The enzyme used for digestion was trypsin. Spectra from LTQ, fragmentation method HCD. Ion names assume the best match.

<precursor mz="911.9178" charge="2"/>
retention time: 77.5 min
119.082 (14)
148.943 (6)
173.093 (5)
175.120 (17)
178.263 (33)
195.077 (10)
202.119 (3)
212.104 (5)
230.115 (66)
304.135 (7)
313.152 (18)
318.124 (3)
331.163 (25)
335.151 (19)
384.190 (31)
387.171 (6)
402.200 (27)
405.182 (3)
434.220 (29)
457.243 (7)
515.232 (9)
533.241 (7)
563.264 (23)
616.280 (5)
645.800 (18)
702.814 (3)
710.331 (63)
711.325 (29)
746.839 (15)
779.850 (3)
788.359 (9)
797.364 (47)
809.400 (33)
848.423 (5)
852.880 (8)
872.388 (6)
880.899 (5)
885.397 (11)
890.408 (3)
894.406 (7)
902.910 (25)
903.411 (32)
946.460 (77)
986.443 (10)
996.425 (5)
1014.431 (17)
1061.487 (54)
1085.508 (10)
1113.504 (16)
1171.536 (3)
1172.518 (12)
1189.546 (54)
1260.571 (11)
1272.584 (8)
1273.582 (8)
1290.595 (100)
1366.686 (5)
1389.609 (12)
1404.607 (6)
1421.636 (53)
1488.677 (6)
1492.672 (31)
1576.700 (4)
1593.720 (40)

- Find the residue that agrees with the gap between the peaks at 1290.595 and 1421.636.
  The step is 131.041; methionine (M) has residue mass 131.040 and matches it.

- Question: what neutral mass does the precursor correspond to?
  (m/z − 1.00728) × 2 = 1821.821 Da.

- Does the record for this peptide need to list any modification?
  Yes. To be listed: carbamidomethylation on C14.

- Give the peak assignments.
  175.120 y1, 335.151 y2, 434.220 y3, 563.264 y4, 710.331 y5, 809.400 y6, 946.460 y7, 1061.487 y8, 1189.546 y9, 1290.595 y10, 645.800 y10 2+, 1421.636 y11, 711.325 y11 2+, 1492.672 y12, 746.839 y12 2+, 1593.720 y13, 797.364 y13 2+, 230.115 b2, 331.163 b3, 402.200 b4, 533.241 b5, 1014.431 b9, 1113.504 b10, 1260.571 b11, 1389.609 b12, 1488.677 b13, 318.124 y2-NH3, 1171.536 y9-H2O, 1172.518 y9-NH3, 1272.584 y10-H2O, 1404.607 y11-NH3, 702.814 y11-NH3 2+, 1576.700 y13-NH3, 788.359 y13-H2O 2+, 852.880 y14-NH3 2+, 212.104 b2-H2O, 313.152 b3-H2O, 384.190 b4-H2O, 515.232 b5-H2O, 616.280 b6-H2O, 996.425 b9-H2O, 202.119 a2, 986.443 a9, 1085.508 a10, 902.910 precursor-H2O 2+, 903.411 precursor-NH3 2+, 173.093 int(TA), 304.135 int(TAM), 405.182 int(TAMT), 1273.582 y10-H2O iso1

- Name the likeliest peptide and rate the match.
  {"TQTAMTQDHVFEVC[+57.0215]R": "almost certain, 99%"}